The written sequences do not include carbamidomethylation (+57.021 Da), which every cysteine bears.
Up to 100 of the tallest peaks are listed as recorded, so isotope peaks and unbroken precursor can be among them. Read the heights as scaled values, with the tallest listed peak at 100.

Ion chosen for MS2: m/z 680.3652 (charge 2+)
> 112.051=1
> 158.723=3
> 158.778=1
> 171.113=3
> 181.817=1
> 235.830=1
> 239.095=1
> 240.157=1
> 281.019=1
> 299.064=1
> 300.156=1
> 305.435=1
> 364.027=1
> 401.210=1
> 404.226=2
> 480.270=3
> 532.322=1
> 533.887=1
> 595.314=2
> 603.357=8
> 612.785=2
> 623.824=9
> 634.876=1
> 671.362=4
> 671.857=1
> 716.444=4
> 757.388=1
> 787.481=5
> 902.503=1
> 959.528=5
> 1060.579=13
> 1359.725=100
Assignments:
- 404.226: y_3
- 532.322: y_4
- 603.357: y_5
- 716.444: y_6
- 787.481: y_7
- 902.503: y_8
- 959.528: y_9
- 480.270: y_9^2
- 1060.579: y_10
- 595.314: y_11^2
- 623.824: y_12^2
- 171.113: b_2
- 300.156: b_3
- 671.362: p-H2O^2
- 1359.725: p
Match: LGETGDAIAKQTR (99%)
Molecular formula: C56H98N18O21; Calculated monoisotopic mass: 1358.7154 Da; Precursor error: +0.3 ppm; Explained intensity: 92%; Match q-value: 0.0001; From protein: Uncharacterized protein YqjD (yqjD, P64583); Location: 54-66; Stretches of unproven order: Q11-R13

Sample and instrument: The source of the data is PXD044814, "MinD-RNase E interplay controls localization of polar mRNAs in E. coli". The sample was prepared from Escherichia coli. Conditions of this sample: strain: chi1488 (minicell-producing); material: minicells (cell poles); extract: anti-GFP pull-down of MS2-GFP-bound RNA, on-bead tryptic digest. The digesting enzyme was trypsin. Acquisition instrument: Q Exactive Plus. The software merged each recognised isotope cluster into one peak at charge 1.